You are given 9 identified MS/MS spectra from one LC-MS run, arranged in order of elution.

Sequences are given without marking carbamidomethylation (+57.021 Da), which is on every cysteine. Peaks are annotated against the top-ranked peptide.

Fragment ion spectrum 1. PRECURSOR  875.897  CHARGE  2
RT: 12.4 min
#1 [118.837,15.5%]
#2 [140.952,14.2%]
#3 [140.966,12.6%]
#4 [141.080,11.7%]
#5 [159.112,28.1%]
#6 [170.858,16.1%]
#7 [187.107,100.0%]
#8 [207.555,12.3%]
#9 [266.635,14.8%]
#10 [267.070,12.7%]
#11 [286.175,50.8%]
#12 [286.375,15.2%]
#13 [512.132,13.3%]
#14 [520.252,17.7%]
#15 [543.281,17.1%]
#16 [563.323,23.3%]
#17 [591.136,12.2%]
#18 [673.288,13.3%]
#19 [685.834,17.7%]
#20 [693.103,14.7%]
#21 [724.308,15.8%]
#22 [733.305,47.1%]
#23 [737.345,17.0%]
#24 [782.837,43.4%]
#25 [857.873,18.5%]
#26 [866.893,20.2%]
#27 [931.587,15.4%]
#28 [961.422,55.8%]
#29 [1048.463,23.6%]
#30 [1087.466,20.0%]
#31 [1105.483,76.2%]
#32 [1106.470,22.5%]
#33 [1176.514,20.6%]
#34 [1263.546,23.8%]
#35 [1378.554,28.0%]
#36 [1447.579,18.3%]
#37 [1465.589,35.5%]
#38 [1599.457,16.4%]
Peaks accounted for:
187.107  b2
1105.483  y12
961.422  y10
286.175  b3
733.305  y16++
782.837  y17++
1465.589  y16
159.112  a2
1378.554  y15
1263.546  y14
1048.463  y11
1176.514  y13
866.893  p-H2O++
1087.466  y12-H2O
1447.579  y16-H2O
724.308  y16-H2O++
Candidates, best first:
#1 SVVSDSAGSSGSSNGHTSK (0.90)
Molecular formula: C67H111N23O32 | Calculated monoisotopic mass: 1749.7765 Da | Neutral mass: 1749.779 Da

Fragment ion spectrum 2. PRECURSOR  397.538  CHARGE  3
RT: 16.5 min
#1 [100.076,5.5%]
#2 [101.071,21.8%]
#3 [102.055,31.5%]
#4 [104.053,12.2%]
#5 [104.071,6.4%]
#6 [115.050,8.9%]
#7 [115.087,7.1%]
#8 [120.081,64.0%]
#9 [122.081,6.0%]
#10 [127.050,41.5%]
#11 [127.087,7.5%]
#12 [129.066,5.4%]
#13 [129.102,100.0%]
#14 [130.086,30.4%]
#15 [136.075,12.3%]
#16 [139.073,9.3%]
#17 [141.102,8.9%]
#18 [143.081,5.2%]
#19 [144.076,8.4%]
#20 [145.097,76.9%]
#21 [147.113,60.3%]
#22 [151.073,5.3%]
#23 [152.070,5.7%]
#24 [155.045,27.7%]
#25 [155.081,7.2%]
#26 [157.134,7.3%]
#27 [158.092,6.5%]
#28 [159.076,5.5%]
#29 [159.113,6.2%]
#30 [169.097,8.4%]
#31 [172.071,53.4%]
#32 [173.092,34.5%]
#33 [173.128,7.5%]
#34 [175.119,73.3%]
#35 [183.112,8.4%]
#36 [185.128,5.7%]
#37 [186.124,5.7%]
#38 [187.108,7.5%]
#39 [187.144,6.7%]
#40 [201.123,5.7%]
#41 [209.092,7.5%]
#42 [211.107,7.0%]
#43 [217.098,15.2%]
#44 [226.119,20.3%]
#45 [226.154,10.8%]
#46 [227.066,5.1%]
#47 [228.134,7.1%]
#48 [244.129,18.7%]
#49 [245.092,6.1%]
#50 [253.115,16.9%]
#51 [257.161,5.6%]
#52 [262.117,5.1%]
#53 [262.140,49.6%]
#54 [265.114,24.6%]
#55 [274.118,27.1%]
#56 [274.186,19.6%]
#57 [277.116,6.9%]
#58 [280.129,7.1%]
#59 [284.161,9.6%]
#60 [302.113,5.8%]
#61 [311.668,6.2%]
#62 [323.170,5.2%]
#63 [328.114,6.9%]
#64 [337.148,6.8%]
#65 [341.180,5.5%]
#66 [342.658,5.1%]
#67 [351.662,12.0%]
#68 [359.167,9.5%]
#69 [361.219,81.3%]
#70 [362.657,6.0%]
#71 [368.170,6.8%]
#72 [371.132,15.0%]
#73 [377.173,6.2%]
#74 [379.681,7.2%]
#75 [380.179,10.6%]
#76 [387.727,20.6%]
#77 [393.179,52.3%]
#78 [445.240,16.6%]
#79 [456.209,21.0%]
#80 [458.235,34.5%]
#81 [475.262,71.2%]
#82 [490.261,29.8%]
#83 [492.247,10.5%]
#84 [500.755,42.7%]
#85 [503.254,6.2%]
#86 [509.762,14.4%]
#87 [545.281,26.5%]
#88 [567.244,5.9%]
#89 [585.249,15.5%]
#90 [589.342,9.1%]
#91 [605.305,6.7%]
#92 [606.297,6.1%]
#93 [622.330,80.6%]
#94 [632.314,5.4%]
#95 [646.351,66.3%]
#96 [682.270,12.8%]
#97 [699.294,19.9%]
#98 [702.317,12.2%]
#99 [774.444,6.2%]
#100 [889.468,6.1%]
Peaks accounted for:
361.219  y3
145.097  a2
175.119  y1
646.351  y6
500.755  y9-H2O++
173.092  b2
102.055  imm. E
490.261  y4
545.281  y10++
387.727  y7++
274.186  y2
445.240  y8++
585.249  b6-NH3
509.762  y9++
155.081  b2-H2O
158.092  y1-NH3
774.444  y7
889.468  y8
257.161  y2-NH3
Candidates, best first:
#1 TAEDKGVESVR (0.99)
Molecular formula: C48H83N15O20 | Calculated monoisotopic mass: 1189.5939 Da | Protein match: Uncharacterized protein (AXG93_4010s1120, A0A176VK05) | Neutral mass: 1189.592 Da
Probably mixed in: KPDDENVMDK (3+, m/z 397.52): y1 147.113, b2 226.154, y2 262.140, b3 341.180, y3 393.179, b4 456.209, y4 492.247, b6 699.294

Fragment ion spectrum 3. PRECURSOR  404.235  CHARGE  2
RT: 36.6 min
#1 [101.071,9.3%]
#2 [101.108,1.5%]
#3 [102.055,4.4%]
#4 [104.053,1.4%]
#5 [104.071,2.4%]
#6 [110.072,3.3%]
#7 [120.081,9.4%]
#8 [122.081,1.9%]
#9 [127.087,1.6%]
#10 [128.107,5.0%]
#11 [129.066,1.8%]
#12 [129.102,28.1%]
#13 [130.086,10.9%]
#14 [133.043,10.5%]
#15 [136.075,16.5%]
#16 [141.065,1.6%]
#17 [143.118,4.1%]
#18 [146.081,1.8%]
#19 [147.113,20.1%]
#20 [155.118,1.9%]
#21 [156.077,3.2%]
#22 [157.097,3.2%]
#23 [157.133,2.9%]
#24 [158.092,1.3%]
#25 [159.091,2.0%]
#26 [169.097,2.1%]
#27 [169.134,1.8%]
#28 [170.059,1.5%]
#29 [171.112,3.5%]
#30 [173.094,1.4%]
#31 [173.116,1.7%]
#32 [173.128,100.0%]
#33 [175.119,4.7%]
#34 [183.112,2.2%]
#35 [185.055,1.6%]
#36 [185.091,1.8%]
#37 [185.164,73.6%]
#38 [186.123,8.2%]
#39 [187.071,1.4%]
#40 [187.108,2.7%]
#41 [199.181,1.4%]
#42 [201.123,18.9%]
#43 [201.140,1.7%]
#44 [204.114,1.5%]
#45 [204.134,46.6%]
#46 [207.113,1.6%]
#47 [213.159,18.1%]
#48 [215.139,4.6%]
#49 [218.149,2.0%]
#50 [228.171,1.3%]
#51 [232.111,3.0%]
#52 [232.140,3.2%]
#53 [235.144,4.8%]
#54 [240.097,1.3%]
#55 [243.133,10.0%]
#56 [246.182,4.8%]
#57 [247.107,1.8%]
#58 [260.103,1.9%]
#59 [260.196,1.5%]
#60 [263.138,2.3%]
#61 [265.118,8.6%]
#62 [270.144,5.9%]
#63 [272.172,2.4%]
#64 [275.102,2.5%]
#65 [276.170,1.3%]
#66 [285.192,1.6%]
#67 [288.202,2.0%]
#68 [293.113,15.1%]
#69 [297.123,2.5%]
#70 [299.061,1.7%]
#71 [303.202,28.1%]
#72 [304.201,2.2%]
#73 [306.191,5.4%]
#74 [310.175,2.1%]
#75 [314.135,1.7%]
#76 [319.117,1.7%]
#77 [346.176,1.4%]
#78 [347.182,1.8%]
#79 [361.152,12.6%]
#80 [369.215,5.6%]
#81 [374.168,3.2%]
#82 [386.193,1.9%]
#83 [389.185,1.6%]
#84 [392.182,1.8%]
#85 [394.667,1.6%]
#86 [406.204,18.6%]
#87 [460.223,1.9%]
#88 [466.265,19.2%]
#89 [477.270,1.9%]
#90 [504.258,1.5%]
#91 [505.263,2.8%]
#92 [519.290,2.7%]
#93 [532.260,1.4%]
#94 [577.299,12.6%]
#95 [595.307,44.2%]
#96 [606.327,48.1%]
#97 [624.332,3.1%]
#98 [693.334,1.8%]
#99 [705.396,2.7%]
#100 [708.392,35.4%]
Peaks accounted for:
185.164  a2
204.134  y2
595.307  y5
708.392  y6
129.102  y1-H2O
303.202  y3
147.113  y1
466.265  y4
213.159  b2
136.075  imm. Y
293.113  internal EY
577.299  y5-H2O
130.086  y1-NH3
243.133  internal LE
265.118  internal EY-CO
186.123  y2-H2O
235.144  internal YV-CO
215.139  internal LE-CO
102.055  imm. E
157.097  internal VG
374.168  internal EYV-H2O
505.263  b4
187.108  y2-NH3
275.102  internal EY-H2O
263.138  internal YV
477.270  a4
392.182  internal EYV
285.192  y3-H2O
101.108  imm. K
Candidates, best first:
#1 VLEYVGK (0.99)
Molecular formula: C38H62N8O11 | Calculated monoisotopic mass: 806.4538 Da | Protein match: DUF7798 domain-containing protein (AXG93_2651s1210, A0A176WKM9) | Neutral mass: 806.455 Da

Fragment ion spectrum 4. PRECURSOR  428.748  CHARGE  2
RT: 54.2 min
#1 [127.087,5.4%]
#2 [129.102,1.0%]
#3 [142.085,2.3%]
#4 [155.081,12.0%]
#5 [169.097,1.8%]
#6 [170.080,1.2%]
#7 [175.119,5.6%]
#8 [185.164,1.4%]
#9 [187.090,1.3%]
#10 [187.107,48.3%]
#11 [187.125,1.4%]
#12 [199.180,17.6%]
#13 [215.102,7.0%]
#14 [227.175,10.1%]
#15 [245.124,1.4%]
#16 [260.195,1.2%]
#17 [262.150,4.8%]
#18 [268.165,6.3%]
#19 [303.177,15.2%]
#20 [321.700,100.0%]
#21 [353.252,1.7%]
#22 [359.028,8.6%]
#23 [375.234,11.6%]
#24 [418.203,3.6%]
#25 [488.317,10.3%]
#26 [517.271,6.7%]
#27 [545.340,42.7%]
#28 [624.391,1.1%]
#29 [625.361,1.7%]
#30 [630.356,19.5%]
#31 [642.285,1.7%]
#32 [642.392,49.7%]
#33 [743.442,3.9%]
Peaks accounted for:
321.700  y6++
642.392  y6
187.107  a2
545.340  y5
199.180  internal LI-CO
155.081  internal PG
375.234  y3
488.317  y4
227.175  internal LI
215.102  b2
268.165  internal PGL
175.119  y1
127.087  internal PG-CO
262.150  y2
625.361  y6-NH3
245.124  y2-NH3
Candidates, best first:
#1 DVPGLISR (0.99)
Molecular formula: C37H65N11O12 | Calculated monoisotopic mass: 855.4814 Da | Neutral mass: 855.481 Da

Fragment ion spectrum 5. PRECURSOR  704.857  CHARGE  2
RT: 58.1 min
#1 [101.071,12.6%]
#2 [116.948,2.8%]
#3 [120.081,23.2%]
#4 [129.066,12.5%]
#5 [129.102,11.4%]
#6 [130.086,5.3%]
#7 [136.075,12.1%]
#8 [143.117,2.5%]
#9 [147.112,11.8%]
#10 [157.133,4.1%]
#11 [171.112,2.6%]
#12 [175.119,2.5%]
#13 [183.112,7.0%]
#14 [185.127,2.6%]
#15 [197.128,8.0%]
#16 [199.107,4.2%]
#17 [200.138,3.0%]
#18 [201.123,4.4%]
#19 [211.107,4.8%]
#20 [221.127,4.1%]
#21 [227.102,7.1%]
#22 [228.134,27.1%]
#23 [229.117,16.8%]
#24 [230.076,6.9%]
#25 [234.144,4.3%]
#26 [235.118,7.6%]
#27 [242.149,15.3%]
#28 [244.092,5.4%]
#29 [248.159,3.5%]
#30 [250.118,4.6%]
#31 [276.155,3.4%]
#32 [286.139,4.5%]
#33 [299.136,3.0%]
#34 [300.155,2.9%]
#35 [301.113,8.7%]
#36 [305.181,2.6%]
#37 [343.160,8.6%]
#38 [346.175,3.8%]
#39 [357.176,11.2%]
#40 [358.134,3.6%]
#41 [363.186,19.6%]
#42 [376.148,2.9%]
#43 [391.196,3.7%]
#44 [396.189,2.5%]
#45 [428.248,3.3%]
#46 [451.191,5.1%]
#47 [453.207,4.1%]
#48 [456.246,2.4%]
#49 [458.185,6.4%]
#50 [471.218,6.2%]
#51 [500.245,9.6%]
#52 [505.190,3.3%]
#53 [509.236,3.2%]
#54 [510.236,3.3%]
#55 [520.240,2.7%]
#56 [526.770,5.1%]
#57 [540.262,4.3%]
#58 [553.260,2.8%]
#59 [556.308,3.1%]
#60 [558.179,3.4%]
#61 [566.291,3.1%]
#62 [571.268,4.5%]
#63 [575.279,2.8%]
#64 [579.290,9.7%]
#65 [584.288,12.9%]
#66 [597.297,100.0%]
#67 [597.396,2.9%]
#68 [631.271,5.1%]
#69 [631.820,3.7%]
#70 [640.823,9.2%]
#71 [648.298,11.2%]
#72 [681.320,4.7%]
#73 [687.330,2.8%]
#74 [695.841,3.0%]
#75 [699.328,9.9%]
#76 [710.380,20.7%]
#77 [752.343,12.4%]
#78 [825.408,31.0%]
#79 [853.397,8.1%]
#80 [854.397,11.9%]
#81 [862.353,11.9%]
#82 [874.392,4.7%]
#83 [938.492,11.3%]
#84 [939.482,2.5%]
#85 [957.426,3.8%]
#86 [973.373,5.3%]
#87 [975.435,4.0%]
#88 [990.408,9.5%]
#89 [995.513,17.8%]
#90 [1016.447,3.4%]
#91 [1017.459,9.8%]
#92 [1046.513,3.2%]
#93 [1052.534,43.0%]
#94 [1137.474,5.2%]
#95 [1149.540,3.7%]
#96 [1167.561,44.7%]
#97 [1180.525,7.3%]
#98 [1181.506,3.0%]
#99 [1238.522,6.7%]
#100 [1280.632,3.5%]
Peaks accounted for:
597.297  y5
1167.561  y11
1052.534  y10
825.408  y7
710.380  y6
363.186  y3
995.513  y9
229.117  internal LD
242.149  b3
584.288  y11++
101.071  a2
129.066  b2
147.112  y1
129.102  y1-H2O
938.492  y8
357.176  b4
699.328  b8
579.290  y5-H2O
500.245  y4
640.823  y12++
343.160  internal LDGG
235.118  internal PH
230.076  internal DGG
471.218  b6
130.086  y1-NH3
526.770  y10++
451.191  internal PHSE
681.320  b8-H2O
286.139  internal LDG
201.123  internal LD-CO
453.207  b6-H2O
157.133  internal AL-CO
631.820  y12-H2O++
1149.540  y11-H2O
1280.632  y12
276.155  y2
566.291  b7-H2O
300.155  internal ALD
575.279  y11-H2O++
171.112  internal GL
185.127  internal AL
396.189  b5-H2O
143.117  internal GL-CO
Candidates, best first:
#1 GALDGGLDIPHSEK (0.99)
Molecular formula: C60H97N17O22 | Calculated monoisotopic mass: 1407.6994 Da | Neutral mass: 1407.699 Da
Probably mixed in: LNYYTPDYETK (2+, m/z 703.83): b2 228.134, y2 248.159, b3 391.196, y4 540.262, y6 752.343, y7 853.397, y8 1016.447

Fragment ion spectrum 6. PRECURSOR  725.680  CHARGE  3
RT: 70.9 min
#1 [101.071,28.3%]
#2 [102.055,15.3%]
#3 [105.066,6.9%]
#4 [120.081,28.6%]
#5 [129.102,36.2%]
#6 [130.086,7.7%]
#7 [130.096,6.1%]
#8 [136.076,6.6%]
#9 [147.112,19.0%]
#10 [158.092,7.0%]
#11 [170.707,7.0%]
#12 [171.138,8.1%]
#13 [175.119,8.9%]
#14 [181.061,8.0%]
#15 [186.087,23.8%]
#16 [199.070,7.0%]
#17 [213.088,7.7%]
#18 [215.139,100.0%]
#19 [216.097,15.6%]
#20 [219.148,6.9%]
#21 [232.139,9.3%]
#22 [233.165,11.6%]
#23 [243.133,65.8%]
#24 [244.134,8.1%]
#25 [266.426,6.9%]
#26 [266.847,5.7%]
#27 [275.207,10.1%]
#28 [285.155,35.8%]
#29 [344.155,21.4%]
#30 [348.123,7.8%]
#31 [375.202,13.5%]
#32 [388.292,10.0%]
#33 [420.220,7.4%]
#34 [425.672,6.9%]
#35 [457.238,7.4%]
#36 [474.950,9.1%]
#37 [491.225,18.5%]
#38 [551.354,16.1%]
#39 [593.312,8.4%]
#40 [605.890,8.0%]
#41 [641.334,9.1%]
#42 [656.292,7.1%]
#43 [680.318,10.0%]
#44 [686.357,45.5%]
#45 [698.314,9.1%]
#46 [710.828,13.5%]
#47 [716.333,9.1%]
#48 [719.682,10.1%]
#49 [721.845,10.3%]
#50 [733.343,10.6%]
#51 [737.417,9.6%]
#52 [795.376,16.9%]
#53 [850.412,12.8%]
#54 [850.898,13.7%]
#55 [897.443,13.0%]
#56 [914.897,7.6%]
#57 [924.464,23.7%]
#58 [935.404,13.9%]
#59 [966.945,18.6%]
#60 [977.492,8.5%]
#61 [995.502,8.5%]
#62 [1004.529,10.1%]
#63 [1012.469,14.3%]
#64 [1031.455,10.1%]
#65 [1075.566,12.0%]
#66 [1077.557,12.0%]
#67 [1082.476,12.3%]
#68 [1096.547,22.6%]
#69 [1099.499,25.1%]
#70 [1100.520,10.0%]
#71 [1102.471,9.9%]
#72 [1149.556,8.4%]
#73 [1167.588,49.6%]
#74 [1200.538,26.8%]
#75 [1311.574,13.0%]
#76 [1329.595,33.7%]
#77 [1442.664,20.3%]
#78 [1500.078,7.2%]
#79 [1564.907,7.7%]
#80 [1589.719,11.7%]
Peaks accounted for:
215.139  a2
243.133  b2
129.102  y1-H2O
1329.595  y11
120.081  imm. F
101.071  imm. Q
1200.538  y10
1099.499  y9
344.155  internal SQQ
1442.664  y12
147.112  y1
966.945  y16++
491.225  internal SQQF
795.376  y13++
551.354  y4
216.097  internal SQ
102.055  imm. E
1012.469  y8
850.898  y14-NH3++
897.443  y7
1311.574  y11-H2O
850.412  y14-H2O++
1082.476  y9-NH3
733.343  b6
721.845  y12++
275.207  y2
1031.455  y17++
719.682  p-H2O+++
388.292  y3
737.417  y6
716.333  b6-NH3
130.086  y1-NH3
656.292  y11-H2O++
136.076  imm. Y
Candidates, best first:
#1 LESQQFIETSDCADYLKK (0.99)
Molecular formula: C94H147N23O34S | Calculated monoisotopic mass: 2174.0202 Da | Protein match: Cullin family profile domain-containing protein (AXG93_1175s1200, A0A176VMM1) | Neutral mass: 2174.018 Da
Probably mixed in: NAVATASIFTAEEK (2+, m/z 726.37): b2 186.087, b3 285.155, b5 457.238, y8 924.464, y9 995.502, y10 1096.547, y11 1167.588

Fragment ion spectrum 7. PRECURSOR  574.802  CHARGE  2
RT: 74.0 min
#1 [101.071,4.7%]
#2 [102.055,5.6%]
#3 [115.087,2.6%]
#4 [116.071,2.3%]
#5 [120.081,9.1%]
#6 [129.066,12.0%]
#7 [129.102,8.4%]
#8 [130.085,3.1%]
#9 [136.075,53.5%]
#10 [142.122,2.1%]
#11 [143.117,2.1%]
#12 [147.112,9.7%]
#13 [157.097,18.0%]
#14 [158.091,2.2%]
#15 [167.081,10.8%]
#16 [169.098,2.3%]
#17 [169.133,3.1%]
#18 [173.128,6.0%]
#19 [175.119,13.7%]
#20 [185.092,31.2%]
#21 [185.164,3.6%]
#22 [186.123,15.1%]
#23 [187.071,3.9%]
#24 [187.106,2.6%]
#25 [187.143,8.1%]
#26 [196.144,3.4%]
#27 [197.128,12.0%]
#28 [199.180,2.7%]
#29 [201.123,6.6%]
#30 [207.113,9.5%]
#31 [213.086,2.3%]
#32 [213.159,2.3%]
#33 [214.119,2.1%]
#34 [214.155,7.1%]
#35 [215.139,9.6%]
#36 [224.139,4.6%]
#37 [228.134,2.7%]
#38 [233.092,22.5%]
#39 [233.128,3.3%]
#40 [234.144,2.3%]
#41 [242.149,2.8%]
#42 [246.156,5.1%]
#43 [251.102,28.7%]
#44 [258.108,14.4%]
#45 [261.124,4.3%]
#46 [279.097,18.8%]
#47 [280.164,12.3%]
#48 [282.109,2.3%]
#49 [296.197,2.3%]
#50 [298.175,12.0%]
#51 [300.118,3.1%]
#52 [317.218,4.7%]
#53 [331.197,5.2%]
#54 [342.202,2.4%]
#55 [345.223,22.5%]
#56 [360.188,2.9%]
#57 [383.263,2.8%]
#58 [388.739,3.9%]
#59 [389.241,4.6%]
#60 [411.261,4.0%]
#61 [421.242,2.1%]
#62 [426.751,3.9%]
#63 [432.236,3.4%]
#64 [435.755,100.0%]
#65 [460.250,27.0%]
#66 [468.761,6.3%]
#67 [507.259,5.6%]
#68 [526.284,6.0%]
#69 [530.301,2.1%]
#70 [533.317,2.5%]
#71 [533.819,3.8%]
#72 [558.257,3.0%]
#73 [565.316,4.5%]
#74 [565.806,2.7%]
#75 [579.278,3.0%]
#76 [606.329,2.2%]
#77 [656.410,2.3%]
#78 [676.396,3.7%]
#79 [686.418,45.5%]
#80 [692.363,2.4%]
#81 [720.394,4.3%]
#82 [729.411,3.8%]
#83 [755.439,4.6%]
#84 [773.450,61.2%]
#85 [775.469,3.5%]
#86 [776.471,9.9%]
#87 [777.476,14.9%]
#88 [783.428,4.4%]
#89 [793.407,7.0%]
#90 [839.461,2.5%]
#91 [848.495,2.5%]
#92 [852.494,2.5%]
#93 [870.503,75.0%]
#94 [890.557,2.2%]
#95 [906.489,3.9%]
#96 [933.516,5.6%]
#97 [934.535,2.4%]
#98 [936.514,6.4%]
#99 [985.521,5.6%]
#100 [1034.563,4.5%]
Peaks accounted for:
435.755  y8++
870.503  y8
773.450  y7
136.075  imm. Y
686.418  y6
185.092  internal PS
251.102  a2
460.250  y4
345.223  y3
279.097  b2
157.097  internal PS-CO
175.119  y1
280.164  internal PSL-H2O
298.175  internal PSL
167.081  internal PS-H2O
201.123  internal SL
526.284  internal PSLLD
173.128  internal SL-CO
985.521  y9
246.156  y2
755.439  y7-H2O
411.261  internal PSLL
426.751  y8-H2O++
300.118  internal DPS
558.257  b5-H2O
852.494  y8-H2O
342.202  internal LLD
282.109  internal DPS-H2O
213.086  internal DP
158.091  y1-NH3
Candidates, best first:
#1 YDPSLLDVAR (0.99)
Molecular formula: C51H81N13O17 | Calculated monoisotopic mass: 1147.5873 Da | Protein match: SET domain-containing protein (AXG93_2255s1040, A0A176W8Z6) | Neutral mass: 1147.589 Da
Probably mixed in: NVPYVFVPSK (2+, m/z 575.32): y1 147.112, b2 214.119, y2 234.144, y3 331.197, y6 676.396, y7 839.461, y8 936.514

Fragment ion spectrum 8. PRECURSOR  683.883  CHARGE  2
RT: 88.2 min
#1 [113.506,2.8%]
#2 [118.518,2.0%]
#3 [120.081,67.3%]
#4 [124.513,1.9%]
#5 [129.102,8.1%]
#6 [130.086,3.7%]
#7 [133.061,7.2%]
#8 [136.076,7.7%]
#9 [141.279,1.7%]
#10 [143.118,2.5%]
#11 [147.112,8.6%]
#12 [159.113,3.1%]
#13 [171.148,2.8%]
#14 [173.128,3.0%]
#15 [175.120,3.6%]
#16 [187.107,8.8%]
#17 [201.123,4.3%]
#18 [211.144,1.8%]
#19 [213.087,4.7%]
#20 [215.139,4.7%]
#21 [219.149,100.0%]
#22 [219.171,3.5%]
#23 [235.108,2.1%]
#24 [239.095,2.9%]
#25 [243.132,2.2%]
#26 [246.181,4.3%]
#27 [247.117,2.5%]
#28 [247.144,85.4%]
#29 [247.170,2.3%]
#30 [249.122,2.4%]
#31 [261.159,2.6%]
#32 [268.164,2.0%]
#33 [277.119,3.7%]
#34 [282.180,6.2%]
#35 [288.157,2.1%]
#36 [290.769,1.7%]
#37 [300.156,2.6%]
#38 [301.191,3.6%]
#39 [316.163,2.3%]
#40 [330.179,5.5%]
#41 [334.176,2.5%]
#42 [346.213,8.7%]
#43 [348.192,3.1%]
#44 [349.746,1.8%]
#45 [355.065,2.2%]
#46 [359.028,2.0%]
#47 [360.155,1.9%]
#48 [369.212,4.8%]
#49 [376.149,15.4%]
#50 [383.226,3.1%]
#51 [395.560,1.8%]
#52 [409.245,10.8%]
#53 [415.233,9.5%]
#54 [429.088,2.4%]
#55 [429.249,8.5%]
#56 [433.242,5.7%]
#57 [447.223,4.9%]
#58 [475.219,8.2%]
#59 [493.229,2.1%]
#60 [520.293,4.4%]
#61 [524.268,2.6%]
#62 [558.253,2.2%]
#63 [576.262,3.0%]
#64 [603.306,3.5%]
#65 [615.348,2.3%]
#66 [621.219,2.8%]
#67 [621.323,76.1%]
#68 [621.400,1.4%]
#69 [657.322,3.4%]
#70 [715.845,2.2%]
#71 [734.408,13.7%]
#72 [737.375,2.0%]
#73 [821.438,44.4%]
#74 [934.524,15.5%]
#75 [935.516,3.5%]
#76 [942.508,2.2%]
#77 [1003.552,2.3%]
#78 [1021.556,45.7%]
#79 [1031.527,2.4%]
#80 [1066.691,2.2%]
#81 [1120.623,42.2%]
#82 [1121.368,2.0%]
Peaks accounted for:
219.149  a2
247.144  b2
621.323  y5
120.081  imm. F
1021.556  y9
821.438  y7
1120.623  y10
934.524  y8
376.149  internal PDY
734.408  y6
409.245  y3
415.233  b4-H2O
187.107  internal VS
346.213  b3
147.112  y1
475.219  internal PDYV
129.102  y1-H2O
136.076  imm. Y
433.242  b4
213.087  internal PD
201.123  internal SL
246.181  y2
130.086  y1-NH3
159.113  internal VS-CO
173.128  internal SL-CO
524.268  y4
1003.552  y9-H2O
615.348  b6-H2O
288.157  internal SLS
211.144  internal IP
Candidates, best first:
#1 FVVSLSIPDYVK (0.99)
Molecular formula: C66H103N13O18 | Calculated monoisotopic mass: 1365.7544 Da | Protein match: Lysine--tRNA ligase (AXG93_1862s1350, A0A176W7Y4) | Neutral mass: 1365.751 Da

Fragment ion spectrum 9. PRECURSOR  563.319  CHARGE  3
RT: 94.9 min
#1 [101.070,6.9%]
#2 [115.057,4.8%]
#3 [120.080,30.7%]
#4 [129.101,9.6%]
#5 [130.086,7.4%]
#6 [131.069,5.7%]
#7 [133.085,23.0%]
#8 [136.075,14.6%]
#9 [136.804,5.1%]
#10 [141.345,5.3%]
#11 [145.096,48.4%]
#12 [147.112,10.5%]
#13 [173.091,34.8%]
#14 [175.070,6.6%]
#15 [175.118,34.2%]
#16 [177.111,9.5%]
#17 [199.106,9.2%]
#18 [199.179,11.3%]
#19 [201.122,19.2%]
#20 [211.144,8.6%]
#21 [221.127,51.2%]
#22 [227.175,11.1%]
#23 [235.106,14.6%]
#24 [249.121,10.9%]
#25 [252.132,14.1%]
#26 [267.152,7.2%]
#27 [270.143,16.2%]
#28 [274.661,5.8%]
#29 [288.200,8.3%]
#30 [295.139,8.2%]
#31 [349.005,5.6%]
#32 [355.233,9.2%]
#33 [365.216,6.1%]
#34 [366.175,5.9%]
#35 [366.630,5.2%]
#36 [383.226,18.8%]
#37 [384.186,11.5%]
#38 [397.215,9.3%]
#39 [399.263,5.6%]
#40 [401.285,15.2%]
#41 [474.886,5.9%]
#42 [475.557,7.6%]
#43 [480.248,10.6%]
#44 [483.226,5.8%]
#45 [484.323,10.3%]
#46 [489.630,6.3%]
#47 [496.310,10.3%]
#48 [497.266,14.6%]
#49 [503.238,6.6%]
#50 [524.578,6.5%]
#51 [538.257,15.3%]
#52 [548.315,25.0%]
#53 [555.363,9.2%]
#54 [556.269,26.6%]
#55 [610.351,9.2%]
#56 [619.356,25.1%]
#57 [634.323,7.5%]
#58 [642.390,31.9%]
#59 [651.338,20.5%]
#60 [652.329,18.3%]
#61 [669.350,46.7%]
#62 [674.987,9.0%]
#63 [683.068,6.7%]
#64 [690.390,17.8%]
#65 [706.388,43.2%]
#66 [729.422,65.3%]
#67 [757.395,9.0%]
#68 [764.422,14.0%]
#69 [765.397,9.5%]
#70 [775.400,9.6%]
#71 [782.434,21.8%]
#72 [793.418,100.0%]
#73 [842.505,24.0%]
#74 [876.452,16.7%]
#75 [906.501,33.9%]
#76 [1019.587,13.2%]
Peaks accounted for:
793.418  y7
729.422  y7-CH4SO
145.096  a2
669.350  b7
706.388  y6
173.091  b2
175.118  y1
906.501  y8
642.390  y6-CH4SO
556.269  b6
619.356  y5
548.315  y4
842.505  y8-CH4SO
782.434  b8
651.338  b7-H2O
201.122  internal LS
383.226  internal PTAI
652.329  b7-NH3
270.143  internal PTA
538.257  b6-H2O
401.285  y3
252.132  internal PTA-H2O
764.422  b8-H2O
1019.587  y9
384.186  b4
199.179  internal IL-CO
227.175  internal IL
496.310  internal PTAIL
484.323  y4-CH4SO
775.400  y7-H2O
397.215  y7++
199.106  internal PT
288.200  y2
175.070  internal SS
365.216  y7-CH4SO++
366.175  b4-H2O
274.661  y4++
Candidates, best first:
#1 TANPTAILLSSAM(ox)LLR (0.99)
Molecular formula: C73H130N20O23S | Calculated monoisotopic mass: 1686.9338 Da | Protein match: Isopropylmalate dehydrogenase-like domain-containing protein (AXG93_1913s1520, A0A176WIK8) | Neutral mass: 1686.935 Da

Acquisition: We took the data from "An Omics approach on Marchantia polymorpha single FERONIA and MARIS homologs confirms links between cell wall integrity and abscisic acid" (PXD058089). Material from Marchantia polymorpha was analysed. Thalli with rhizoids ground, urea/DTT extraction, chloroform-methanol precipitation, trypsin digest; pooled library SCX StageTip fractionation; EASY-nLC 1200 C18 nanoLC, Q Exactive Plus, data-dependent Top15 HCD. Recorded for this sample: run type: fraction series; material: thallus with rhizoids; pooled conditions: Tak-1, Tak-2, Mpfer-1, Mpmri-1; extract: strong cation exchange fractionation; fraction: SCX fraction 6. Cleaved with trypsin. Acquired on Q Exactive Plus with HCD.